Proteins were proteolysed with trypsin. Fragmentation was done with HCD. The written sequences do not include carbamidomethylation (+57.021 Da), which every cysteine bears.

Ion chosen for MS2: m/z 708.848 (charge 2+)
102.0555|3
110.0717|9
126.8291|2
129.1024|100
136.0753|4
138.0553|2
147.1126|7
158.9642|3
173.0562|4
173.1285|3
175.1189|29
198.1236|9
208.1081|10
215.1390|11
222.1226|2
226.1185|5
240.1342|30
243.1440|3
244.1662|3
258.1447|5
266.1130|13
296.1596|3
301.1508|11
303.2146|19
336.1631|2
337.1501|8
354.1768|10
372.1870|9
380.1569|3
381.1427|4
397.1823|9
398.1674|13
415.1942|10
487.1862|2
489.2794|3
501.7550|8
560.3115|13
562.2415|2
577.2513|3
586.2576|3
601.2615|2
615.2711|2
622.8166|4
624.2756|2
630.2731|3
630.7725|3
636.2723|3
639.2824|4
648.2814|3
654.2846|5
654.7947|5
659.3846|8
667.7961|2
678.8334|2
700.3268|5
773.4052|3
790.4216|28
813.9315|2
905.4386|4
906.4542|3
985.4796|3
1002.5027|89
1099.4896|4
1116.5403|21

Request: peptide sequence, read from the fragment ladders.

The precursor m/z of 708.848 at charge 2+ translates to a neutral mass of 1415.681 Da.

y ions: C-terminus first, starting mass water plus a proton (19.018):
y1 175.1189: +156.1011 = R
y2 303.2146: +128.0957 = K
y 489.2794: +186.0648 = a gap that could be W, or A + D, or E + G
y 560.3115: +71.0321 = A
y 659.3846: +99.0731 = V
y 790.4216: +131.0370 = M
y 905.4386: +115.0170 = D
y 1002.5027: +97.0641 = P
y 1116.5403: +114.0376 = N
Subtract the last y ion from the whole peptide (MH+): 300.15 = a gap, not read here

b-ion series, N-terminus onward, starting at 1.007 (a proton):
b 173.0562: +172.0489 = a gap that could be D + G
b 301.1508: +128.0946 = K
b 415.1942: +114.0434 = N

Sequence with mass gaps: {172.0489}KNPDMVA{186.0648}KR.

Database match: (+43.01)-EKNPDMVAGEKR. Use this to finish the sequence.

172.0489 = (+43.01)-E (calculated 172.048)
186.0648 = GE (calculated 186.064)
Its calculated mass is 1415.683 Da, and the precursor gives 1415.681.

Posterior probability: 99%
Assigned peaks:
102.0555  imm. E
173.0562  b1
175.1189  y1
240.1342  int. EK-H2O
243.1440  int. KN
258.1447  int. EK
301.1508  b2
303.2146  y2
397.1823  b3-H2O
398.1674  b3-NH3
415.1942  b3
489.2794  y4
501.7550  y9++
560.3115  y5
622.8166  y11++
659.3846  y6
700.3268  prec-NH3++
773.4052  y7-NH3
790.4216  y7
905.4386  y8
985.4796  y9-NH3
1002.5027  y9
1116.5403  y10